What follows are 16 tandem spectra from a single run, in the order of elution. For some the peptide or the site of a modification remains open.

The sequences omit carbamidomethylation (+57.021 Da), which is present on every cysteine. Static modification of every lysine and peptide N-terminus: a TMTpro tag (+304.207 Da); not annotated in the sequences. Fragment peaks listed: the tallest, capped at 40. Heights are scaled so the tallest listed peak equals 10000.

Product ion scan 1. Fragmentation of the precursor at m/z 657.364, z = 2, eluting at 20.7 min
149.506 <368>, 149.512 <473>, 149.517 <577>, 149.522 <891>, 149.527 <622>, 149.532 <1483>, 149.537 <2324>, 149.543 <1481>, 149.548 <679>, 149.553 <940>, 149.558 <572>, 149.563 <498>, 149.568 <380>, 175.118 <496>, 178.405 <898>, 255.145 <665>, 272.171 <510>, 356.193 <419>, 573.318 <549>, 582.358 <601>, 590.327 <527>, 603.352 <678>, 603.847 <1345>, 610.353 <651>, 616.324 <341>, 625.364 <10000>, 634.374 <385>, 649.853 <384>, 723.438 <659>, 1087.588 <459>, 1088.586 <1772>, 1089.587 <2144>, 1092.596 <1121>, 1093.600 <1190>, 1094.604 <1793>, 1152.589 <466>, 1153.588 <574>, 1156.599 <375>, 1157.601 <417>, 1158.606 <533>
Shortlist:
- SAFLM[+15.9949]ATPR [leaning]
Peak assignments: precursor-CH4SO²⁺ 625.364, y2-NH3 255.145, b4 723.438, b3 610.353, a3 582.358, y2 272.171, y1 175.118, y3-NH3 356.193

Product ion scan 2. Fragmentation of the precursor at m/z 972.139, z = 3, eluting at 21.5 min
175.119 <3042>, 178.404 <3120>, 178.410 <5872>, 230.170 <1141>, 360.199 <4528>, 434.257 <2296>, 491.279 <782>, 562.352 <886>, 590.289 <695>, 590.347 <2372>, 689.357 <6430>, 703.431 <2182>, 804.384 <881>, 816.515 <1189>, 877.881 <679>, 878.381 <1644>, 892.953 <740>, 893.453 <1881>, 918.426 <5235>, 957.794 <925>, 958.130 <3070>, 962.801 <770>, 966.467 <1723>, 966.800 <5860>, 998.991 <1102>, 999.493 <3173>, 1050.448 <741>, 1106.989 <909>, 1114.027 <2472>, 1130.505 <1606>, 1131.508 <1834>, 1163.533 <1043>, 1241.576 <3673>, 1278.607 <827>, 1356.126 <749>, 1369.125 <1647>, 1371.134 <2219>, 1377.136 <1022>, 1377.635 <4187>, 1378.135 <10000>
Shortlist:
- EGVILTNESAASTGQPDNDVTEGQR plus a sodium ion in place of a proton (+21.982 Da), site not determined [fairly confident]
Peak assignments: y6 689.357, y8 918.426, y3 360.199, y1 175.119, b3 590.347, b1 434.257, b4 703.431, y10 13C 1131.508, precursor-NH3³⁺ 966.467, y10 1130.505, b5 816.515, a3 562.352, y7 804.384, b2 491.279, y5 590.289

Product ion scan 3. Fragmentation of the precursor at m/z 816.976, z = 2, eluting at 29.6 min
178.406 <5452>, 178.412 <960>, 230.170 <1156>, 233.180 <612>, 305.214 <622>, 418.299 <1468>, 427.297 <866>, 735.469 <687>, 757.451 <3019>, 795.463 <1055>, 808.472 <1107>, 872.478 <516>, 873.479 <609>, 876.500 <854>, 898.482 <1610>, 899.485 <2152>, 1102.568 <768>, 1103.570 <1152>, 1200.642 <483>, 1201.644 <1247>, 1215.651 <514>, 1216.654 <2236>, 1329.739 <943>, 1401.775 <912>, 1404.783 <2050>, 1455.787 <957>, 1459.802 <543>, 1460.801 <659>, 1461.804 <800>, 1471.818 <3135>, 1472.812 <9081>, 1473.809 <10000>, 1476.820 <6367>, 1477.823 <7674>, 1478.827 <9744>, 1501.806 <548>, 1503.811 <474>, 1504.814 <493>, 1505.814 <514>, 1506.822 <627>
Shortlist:
- LITEDVQGK plus a sodium ion in place of a proton (+21.982 Da), site not determined [tentative]
Peak assignments: b5 898.482, b1 418.299, y7 1102.568, y4 735.469, intact tag 305.214, y5 872.478, y8 1215.651

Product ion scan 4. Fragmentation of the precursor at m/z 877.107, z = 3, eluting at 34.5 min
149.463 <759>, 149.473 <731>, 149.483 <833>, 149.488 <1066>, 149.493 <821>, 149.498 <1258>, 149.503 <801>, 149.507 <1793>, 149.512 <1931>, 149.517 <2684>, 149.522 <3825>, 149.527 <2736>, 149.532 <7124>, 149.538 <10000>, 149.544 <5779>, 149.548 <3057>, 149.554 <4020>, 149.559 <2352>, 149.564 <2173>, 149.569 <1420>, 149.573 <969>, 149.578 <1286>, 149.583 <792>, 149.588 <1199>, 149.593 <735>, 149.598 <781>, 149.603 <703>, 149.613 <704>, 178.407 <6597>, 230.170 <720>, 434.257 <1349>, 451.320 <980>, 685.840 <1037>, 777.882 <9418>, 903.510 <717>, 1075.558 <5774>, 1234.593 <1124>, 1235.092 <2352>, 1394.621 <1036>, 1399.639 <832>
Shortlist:
- ELGGLEGDPSPEEDEGIQK with a sodium ion in place of a proton (+21.982 Da); the site is not settled [tentative]
Peak assignments: y11²⁺ 777.882, b8 1075.558, b1 434.257, y9²⁺ 685.840, y1 451.320, b6 903.510

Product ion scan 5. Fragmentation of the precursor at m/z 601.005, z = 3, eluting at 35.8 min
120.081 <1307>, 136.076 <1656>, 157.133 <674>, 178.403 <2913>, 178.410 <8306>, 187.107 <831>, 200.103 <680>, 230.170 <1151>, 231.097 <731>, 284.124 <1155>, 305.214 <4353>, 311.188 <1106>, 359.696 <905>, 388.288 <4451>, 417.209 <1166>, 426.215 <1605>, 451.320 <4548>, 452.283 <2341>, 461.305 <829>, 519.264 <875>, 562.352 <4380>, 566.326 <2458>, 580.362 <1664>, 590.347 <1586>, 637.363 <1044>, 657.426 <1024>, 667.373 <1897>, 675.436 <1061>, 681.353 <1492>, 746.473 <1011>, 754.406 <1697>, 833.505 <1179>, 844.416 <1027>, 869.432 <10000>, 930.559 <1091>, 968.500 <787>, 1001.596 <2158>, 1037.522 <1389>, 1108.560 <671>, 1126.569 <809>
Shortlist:
- FNTSDVSAIE[-18.0106]K [leaning]
Peak assignments: b5 869.432, y1 451.320, y2 562.352, intact tag 305.214, b2 566.326, b1 452.283, b3 667.373, b4 754.406, b7-H2O 1037.522, immonium F 120.081, y5 833.505, y3 675.436, y3-H2O 657.426, y4 746.473, int. VS 187.107, b8 1126.569, b6 968.500, b8-H2O 1108.560

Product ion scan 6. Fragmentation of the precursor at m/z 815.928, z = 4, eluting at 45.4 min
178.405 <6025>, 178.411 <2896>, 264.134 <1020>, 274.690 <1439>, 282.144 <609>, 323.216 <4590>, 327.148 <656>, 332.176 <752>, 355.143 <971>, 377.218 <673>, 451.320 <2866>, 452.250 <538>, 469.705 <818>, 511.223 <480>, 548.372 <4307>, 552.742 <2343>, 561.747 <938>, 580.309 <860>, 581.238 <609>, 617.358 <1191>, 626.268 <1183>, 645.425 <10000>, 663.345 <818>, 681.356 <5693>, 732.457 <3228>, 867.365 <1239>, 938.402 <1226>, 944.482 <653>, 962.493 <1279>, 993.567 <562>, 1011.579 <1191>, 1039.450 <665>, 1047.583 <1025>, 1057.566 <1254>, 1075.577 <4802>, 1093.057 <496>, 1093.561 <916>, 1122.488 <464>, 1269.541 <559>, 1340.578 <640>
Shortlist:
- M[+15.9949]QTPPSLPPCPESAGAATTEALSPPK via the M+1 peak [fairly confident]
Peak assignments: y3 645.425, b3 681.356, b7 1075.577, y3²⁺ 323.216, y2 548.372, y4 732.457, y1 451.320, y2²⁺ 274.690, b6 962.493, b7-H2O 1057.566, b3-CH4SO 617.358, b7-CH4SO 1011.579, a7 1047.583, int. PPS-H2O 264.134, int. PPC 355.143, y19²⁺ 13C 1093.561, b2 580.309, b3-H2O 663.345, b6-H2O 944.482, int. PPCPE 581.238, int. PPS 282.144, b1 452.250, y19²⁺ 1093.057

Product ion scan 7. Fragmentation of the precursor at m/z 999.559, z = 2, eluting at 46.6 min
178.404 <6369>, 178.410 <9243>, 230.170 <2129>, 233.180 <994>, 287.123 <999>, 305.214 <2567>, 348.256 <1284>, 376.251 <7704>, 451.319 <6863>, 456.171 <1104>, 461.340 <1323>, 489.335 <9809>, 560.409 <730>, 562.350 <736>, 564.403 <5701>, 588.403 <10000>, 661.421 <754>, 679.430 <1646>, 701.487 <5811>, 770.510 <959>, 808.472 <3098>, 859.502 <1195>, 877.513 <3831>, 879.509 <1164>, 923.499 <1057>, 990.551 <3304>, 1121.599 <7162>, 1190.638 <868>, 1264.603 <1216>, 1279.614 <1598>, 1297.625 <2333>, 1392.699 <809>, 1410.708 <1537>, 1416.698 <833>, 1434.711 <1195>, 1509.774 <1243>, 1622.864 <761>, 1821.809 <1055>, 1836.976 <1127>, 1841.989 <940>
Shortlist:
- AIVICP[+15.9949]TDEDLK [tentative]
Peak assignments: b3 588.403, b2 489.335, b1 376.251, y1 451.319, b4 701.487, y2 564.403, precursor-H2O²⁺ 990.551, y4 808.472, intact tag 305.214, y8 1297.625, y3 679.430, y8-H2O 1279.614, y9 1410.708, a2 461.340, a1 348.256, y10 1509.774, b10 1434.711, y5 923.499, b8 1190.638, b10-H2O 1416.698, y9-H2O 1392.699, y11 1622.864, y3-H2O 661.421, a3 560.409

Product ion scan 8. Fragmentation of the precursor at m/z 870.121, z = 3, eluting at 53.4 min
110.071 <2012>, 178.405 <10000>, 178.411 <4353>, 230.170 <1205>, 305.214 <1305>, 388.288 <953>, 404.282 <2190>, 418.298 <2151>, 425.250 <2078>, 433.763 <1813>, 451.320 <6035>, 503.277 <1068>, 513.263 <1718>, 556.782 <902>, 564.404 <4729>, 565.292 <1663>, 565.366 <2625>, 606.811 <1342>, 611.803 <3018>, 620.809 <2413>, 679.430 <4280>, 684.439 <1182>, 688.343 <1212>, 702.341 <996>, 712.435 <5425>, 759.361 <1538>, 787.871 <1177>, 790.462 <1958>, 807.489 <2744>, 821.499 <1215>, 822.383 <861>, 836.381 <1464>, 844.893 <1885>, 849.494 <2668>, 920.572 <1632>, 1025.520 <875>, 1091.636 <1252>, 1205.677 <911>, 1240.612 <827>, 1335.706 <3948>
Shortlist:
- LFFH[+15.9949]CSQYNGNLQDLK [leaning]
Peak assignments: y1 451.320, b3 712.435, y2 564.404, y3 679.430, b7-H2O²⁺ 611.803, y4 807.489, b2 565.366, b7²⁺ 620.809, b1 418.298, immonium H 110.071, y4-NH3 790.462, b11²⁺ 844.893, b5²⁺ 513.263, y5 920.572, b9²⁺ 759.361, b11-NH3²⁺ 836.381, intact tag 305.214, y7 1091.636, a3 684.439, b10²⁺ 787.871, b8²⁺ 702.341, y8 1205.677, b6²⁺ 556.782, b5 1025.520, b7 1240.612

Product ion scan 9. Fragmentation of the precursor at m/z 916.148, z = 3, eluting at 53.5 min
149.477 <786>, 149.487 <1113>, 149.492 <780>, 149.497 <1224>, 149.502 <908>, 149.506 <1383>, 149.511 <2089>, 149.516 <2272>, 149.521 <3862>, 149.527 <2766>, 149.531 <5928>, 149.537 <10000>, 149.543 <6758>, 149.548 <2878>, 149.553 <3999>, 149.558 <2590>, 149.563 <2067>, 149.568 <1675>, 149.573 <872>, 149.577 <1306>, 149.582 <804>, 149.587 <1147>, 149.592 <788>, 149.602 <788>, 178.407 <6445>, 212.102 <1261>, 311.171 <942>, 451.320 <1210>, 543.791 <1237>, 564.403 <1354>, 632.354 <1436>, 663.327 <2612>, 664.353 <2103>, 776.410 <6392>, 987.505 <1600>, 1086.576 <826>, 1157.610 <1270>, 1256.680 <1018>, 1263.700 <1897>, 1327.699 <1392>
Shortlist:
- NEDIPNVAVYPHN[-17.0265]GM[+15.9949]IDLK [leaning]
Peak assignments: b4 776.410, b3 663.327, y9²⁺ 664.353, y9-CH4SO 1263.700, b6 987.505, y9-CH4SO²⁺ 632.354, y9 1327.699, y2 564.403, b8 1157.610, y1 451.320, b9 1256.680, int. PNV 311.171, b7 1086.576

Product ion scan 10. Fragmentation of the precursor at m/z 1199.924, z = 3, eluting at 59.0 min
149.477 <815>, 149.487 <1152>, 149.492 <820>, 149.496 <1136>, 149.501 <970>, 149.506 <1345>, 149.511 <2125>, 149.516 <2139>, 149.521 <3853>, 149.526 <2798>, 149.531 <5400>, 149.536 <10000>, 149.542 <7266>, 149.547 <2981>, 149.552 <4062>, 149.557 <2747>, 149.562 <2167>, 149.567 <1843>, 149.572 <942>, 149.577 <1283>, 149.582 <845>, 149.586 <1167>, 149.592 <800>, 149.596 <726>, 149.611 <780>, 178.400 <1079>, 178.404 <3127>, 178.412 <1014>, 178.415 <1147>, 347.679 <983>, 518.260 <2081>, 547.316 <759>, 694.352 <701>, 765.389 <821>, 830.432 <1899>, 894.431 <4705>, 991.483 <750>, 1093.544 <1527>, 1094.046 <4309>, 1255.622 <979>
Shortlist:
- NQM[+15.9949]AEPPPPEPPAGPSEVEQQLQAEAEHLR via the M+1 peak [tentative]
- NQM[+15.9949]AEPPPPEPPAGPSEVEQ[+0.9840]QLQAEAEHLR [doubtful]
Peak assignments, assuming the first: b5 894.431, y20²⁺ 13C 1094.046, b5-CH4SO 830.432, y20²⁺ 1093.544, b4 765.389, b2 547.316, b6 991.483, b3 694.352

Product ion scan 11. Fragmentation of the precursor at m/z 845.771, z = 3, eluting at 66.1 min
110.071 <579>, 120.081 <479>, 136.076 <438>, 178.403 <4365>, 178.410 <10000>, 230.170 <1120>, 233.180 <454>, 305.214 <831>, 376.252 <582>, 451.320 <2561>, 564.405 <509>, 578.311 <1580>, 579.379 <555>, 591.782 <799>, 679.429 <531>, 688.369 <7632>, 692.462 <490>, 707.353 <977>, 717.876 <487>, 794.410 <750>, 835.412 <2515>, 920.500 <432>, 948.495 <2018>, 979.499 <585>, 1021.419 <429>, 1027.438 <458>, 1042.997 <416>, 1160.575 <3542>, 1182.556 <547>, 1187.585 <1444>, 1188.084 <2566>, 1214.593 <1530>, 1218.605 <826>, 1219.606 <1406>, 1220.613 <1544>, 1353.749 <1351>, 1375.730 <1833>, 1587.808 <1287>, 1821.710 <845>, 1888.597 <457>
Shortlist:
- ASDEQIPDPWSQYLQK with a sodium ion in place of a proton (+21.982 Da); the site is not settled [fairly confident]
Peak assignments: y1 451.320, b5 835.412, b6 948.495, b3 578.311, y8 1353.749, y10 1587.808, b4 707.353, intact tag 305.214, y10²⁺ 794.410, y13²⁺ 979.499, b1 376.252, y2 579.379, b8 1182.556, y3 692.462, immonium Y 136.076, a6 920.500

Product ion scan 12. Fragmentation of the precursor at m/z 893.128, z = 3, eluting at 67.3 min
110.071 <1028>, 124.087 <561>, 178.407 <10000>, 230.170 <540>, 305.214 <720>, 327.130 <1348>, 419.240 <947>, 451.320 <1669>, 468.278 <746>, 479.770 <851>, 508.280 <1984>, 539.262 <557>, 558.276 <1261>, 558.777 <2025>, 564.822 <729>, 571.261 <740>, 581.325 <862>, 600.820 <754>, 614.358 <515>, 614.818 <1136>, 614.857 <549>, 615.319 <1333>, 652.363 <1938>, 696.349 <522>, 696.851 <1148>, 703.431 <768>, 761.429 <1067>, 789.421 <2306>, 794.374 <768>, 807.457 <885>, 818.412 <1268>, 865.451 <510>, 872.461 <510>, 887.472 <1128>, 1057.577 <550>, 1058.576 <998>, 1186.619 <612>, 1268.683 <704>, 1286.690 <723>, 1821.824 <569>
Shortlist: not identified

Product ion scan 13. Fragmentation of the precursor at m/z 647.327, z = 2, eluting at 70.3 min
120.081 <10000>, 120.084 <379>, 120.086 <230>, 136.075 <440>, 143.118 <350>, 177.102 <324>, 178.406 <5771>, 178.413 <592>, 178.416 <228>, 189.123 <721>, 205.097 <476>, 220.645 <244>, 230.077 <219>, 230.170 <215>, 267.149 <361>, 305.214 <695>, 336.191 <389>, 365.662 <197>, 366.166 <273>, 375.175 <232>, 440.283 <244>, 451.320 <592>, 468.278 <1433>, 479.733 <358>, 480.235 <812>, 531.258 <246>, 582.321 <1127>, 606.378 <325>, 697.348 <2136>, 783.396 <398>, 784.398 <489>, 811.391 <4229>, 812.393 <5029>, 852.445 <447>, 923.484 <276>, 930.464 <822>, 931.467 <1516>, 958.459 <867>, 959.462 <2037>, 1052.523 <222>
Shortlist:
- YNDNFFGL [confident]
Peak assignments: immonium F 120.081, b4 811.391, b3 697.348, b1 468.278, b2 582.321, b5 958.459, a5 930.464, y2 189.123, intact tag 305.214, int. FG 205.097, immonium Y 136.075, a4 783.396, y3 336.191, int. FG-CO 177.102, a1 440.283, int. ND 230.077

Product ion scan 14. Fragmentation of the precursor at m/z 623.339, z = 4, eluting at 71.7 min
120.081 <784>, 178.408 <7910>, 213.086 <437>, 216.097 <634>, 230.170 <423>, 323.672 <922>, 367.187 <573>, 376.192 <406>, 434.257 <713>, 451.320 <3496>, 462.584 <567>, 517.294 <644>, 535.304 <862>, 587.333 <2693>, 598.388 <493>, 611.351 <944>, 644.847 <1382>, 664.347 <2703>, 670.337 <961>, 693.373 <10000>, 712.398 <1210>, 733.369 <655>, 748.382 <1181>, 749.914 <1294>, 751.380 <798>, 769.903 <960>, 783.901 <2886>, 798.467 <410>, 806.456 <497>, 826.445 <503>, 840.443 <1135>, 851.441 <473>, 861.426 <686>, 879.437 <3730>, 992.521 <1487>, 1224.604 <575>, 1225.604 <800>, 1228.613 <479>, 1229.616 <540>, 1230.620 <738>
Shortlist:
- ETESQLLPDVGAIVTCK with a sodium ion in place of a proton (+21.982 Da); the site is not settled [fairly confident]
Peak assignments: y10²⁺ 693.373, b5 879.437, y1 451.320, b3 664.347, b6 992.521, y9²⁺ 644.847, y11²⁺ 749.914, y3 712.398, y2 611.351, b2 535.304, b4 751.380, b1 434.257, b5-H2O 861.426, b4-H2O 733.369, b2-H2O 517.294, int. SQ 216.097, y12²⁺ 806.456, a5 851.441

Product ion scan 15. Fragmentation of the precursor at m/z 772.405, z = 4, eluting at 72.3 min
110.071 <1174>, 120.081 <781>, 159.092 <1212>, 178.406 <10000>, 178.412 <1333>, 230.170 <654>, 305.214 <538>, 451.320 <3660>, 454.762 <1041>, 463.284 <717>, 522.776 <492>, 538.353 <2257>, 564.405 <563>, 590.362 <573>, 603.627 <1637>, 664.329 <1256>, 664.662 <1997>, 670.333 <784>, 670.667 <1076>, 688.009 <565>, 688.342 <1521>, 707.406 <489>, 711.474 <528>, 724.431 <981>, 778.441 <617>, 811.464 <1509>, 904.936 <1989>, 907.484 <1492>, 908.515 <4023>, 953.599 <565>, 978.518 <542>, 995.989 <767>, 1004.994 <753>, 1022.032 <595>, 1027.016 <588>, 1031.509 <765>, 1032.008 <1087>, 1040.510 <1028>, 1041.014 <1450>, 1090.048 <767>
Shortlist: unassigned

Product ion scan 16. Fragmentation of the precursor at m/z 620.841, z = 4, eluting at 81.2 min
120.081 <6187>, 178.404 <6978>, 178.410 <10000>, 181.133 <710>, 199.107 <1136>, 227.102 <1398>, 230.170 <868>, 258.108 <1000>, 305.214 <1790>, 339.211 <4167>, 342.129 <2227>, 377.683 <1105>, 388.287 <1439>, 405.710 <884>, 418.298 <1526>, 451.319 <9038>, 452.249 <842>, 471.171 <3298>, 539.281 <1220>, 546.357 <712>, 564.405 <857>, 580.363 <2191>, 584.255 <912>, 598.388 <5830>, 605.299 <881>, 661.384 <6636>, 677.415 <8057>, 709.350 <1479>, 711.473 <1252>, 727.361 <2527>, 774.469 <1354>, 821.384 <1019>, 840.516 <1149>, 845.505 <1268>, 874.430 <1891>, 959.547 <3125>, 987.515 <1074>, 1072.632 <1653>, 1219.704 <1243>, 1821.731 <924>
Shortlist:
- LQDLAGGIFPEDEIPEK via the M+1 peak [fairly confident]
Peak assignments: y1 451.319, y3 677.415, b3 661.384, immonium F 120.081, y3²⁺ 339.211, int. PEDE 471.171, b7 959.547, int. PED 342.129, y2 580.363, intact tag 305.214, b8 1072.632, b1 418.298, int. PE 227.102, b4 774.469, b5 845.505, b9 1219.704, int. PE-CO 199.107, int. PEDEI 584.255, b2 546.357

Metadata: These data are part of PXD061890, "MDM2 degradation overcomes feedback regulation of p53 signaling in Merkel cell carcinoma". The sample comes from Homo sapiens. The digestion used trypsin. Instrument = Orbitrap Fusion Lumos; fragmentation = HCD.